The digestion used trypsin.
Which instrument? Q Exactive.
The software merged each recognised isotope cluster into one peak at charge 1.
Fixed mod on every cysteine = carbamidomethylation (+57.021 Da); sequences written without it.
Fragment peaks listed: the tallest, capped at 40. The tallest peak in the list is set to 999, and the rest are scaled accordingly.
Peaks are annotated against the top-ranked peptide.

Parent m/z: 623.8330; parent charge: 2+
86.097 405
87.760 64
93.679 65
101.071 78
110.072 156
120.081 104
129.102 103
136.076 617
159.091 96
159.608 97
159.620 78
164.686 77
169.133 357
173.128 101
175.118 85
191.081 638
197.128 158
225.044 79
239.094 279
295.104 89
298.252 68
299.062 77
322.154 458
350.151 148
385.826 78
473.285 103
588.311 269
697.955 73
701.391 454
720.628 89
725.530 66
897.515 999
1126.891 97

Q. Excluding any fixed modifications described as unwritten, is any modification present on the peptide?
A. No, none.

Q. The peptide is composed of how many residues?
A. A total of 10 residues.

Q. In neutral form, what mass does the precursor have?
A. Subtract 1.00728 from the m/z and multiply the result by 2: 1245.651 Da.

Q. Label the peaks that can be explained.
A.
175.118,y1+
473.285,y4+
588.311,y5+
701.391,y6+
897.515,y8+
350.151,b2+
322.154,a2+
169.133,int PV-CO
197.128,int PV
86.097,imm. L/I
136.076,imm. Y
159.091,imm. W

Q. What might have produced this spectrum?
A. YWPVLDNALR
Conf.: firm

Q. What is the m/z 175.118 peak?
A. The peak at m/z 175.118 belongs to y1+, i.e. the last residue (R), charge 1+.